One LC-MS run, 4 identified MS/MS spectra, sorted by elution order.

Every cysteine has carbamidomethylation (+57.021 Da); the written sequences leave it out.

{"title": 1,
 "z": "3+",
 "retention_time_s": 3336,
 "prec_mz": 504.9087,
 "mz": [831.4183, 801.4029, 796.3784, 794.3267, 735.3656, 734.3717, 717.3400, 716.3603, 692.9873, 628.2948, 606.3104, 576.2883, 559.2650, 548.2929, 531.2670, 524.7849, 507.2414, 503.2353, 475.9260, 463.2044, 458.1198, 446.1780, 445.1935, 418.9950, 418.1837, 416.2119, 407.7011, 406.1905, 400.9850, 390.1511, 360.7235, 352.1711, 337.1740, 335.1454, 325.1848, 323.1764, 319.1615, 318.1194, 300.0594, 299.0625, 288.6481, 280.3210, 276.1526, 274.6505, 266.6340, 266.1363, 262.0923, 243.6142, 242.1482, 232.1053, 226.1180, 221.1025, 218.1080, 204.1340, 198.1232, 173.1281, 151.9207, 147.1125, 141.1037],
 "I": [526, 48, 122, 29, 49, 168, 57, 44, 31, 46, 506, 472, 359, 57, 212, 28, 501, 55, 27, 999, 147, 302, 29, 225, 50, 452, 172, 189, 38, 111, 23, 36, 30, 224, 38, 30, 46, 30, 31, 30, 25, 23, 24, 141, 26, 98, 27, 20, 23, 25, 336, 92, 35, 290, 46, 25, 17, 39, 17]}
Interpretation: (ac)-M(ox)HNQIPQVTSDGK (almost certain)
Calculated monoisotopic mass: 1511.7038 Da; Cleavages seen: 8 of 12; Source protein: ATP-dependent RNA helicase DDX1 (DDX1, Q92499); Precursor neutral mass: 1511.704 Da; Residues the ladder does not order: M1-I5
Matched peaks: 147.11 (y_1+), 204.13 (y_2+), 319.16 (y_3+), 325.18 (internal PQV), 406.19 (y_4+), 407.70 (y_8-NH3++), 416.21 (y_8++), 507.24 (y_5+), 606.31 (y_6+), 628.29 (internal PQVTSD), 716.36 (y_7-H2O+), 717.34 (y_7-NH3+), 734.37 (y_7+), 831.42 (y_8+)

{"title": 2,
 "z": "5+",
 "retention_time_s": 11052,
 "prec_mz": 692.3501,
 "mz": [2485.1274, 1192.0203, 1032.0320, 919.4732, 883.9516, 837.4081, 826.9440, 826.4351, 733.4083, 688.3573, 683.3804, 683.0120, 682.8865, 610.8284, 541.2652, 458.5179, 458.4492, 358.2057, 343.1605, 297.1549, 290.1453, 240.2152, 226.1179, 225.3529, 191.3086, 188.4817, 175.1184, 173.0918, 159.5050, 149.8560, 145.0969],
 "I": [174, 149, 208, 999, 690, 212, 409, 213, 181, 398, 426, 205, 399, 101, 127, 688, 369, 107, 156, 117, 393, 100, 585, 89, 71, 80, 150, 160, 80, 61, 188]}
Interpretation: TASTPTPPQTGGGLEPQAN(deam)GETPQVAVIVRPDDR (highly likely)
Calculated monoisotopic mass: 3456.7121 Da; Cleavages seen: 9 of 33; Source protein: Eukaryotic translation initiation factor 4 gamma 1 (EIF4G1, Q04637); Precursor neutral mass: 3456.714 Da; Residues the ladder does not order: T1-A2, S3-E15, P16-Q17, G20-E21, P23-D32
Matched peaks: 145.10 (a_2+), 173.09 (b_2+), 175.12 (y_1+), 226.12 (internal PQ), 290.15 (y_2+), 297.15 (internal PQA), 343.16 (b_4-H2O+), 541.27 (b_6-H2O+), 682.89 (y_12++), 688.36 (y_19+++), 733.41 (y_13++), 826.44 (y_15++), 826.94 (y_15++ 13C), 883.95 (y_16++), 919.47 (y_17++), 1032.03 (y_19++)

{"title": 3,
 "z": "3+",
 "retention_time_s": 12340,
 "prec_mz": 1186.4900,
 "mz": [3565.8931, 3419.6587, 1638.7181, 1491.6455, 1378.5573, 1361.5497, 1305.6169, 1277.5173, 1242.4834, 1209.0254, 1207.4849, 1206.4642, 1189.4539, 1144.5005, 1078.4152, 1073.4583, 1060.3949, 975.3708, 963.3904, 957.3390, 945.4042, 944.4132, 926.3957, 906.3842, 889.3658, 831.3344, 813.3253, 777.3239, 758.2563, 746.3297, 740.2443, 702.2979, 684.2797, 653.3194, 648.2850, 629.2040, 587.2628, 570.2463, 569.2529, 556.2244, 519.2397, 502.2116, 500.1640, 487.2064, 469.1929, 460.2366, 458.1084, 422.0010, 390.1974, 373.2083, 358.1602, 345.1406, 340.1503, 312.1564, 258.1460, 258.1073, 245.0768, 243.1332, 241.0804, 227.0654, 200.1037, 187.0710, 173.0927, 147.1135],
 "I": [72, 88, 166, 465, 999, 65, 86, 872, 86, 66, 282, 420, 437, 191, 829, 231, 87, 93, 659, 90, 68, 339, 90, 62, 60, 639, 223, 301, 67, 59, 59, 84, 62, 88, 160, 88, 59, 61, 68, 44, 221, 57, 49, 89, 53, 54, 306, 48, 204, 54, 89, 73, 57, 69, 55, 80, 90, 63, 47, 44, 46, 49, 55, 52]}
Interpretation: EDIESQEIEAQ(deam)EGEDDTFLTAQDGEEEENEK (almost certain)
Calculated monoisotopic mass: 3556.4496 Da; Cleavages seen: 20 of 30; Source protein: SAFB-like transcription modulator (SLTM, Q9NWH9); Precursor neutral mass: 3556.448 Da; Residues the ladder does not order: E1-D2, S5-Q6, Q11-T17, G24-E25, N29-E30
Matched peaks: 147.11 (y_1+), 173.09 (internal TA), 187.07 (internal EG), 200.10 (internal AQ), 227.07 (b_2-H2O+), 243.13 (internal IE), 245.08 (b_2+), 258.11 (internal QE), 258.15 (y_2-H2O+), 340.15 (b_3-H2O+), 345.14 (internal ESQ), 358.16 (b_3+), 390.20 (y_3+), 469.19 (b_4-H2O+), 487.21 (b_4+), 502.21 (y_4-NH3+), 519.24 (y_4+), 556.22 (b_5-H2O+), 648.29 (y_5+), 684.28 (b_6-H2O+), 702.30 (b_6+), 746.33 (y_13++), 777.32 (y_6+), 813.33 (b_7-H2O+), 831.33 (b_7+), 926.40 (b_8-H2O+), 944.41 (b_8+), 963.39 (y_8+), 1060.39 (y_9-H2O+), 1073.46 (b_9+), 1078.42 (y_9+), 1144.50 (b_10+), 1189.45 (y_10-NH3+), 1206.46 (y_10+), 1207.48 (y_21++), 1277.52 (y_11+), 1361.55 (y_12-NH3+), 1378.56 (y_12+), 1491.65 (y_13+), 1638.72 (y_14+)

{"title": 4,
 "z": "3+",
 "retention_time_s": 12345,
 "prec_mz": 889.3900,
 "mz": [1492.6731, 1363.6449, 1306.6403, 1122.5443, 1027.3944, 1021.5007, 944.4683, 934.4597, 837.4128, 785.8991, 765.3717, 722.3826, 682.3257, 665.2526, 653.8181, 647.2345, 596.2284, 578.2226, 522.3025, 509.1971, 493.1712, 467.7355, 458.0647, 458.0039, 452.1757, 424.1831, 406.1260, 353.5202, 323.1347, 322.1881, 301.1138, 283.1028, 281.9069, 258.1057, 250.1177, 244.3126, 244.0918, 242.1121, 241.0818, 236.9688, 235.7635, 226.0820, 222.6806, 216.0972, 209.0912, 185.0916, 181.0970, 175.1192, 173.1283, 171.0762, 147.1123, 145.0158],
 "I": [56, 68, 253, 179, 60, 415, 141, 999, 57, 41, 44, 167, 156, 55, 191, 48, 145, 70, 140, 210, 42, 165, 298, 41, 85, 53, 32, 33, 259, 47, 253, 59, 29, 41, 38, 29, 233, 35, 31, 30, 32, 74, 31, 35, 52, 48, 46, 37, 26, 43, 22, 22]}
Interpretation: QPNEGSSSQEEEGPSTSPDAESLFR at M+1 (highly likely)
Calculated monoisotopic mass: 2664.1423 Da; Cleavages seen: 11 of 24; Source protein: Melanoma-associated antigen 4 (MAGEA4, P43358); Precursor neutral mass: 2665.148 Da (M+1 peak); Residues the ladder does not order: Q1-E11, P14-S15, A20-E21, S22-L23
Matched peaks: 175.12 (y_1+), 185.09 (internal PS), 209.09 (b_2-NH3+), 216.10 (internal SQ), 226.08 (internal NE-H2O), 242.11 (internal GPS), 244.09 (internal NE), 283.10 (internal NEG-H2O), 301.11 (internal NEG), 322.19 (y_2+), 323.13 (b_3-NH3+), 452.18 (b_4-NH3+), 467.74 (y_8++), 509.20 (b_5-NH3+), 522.30 (y_4+), 596.23 (b_6-NH3+), 653.82 (y_12++), 682.33 (y_13++), 722.38 (y_6+), 837.41 (y_7+), 934.46 (y_8+), 1021.50 (y_9+), 1027.39 (b_10-NH3+), 1122.54 (y_10+), 1306.64 (y_12+), 1363.64 (y_13+), 1492.67 (y_14+)

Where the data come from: Sample source (organism): Homo sapiens. The study develops improved snoRNA-based (47snoMEN) vectors for gene knock-down and protein replacement in human cells. SILAC proteomics compared the steady-state proteome of a stable U2OS GFP-SMN1 protein replacement line made with the 47snoMEN vector against the parental U2OS line, in three independent experiments with peptide fractionation. The digestion used trypsin. MS2 fragmentation method: HCD.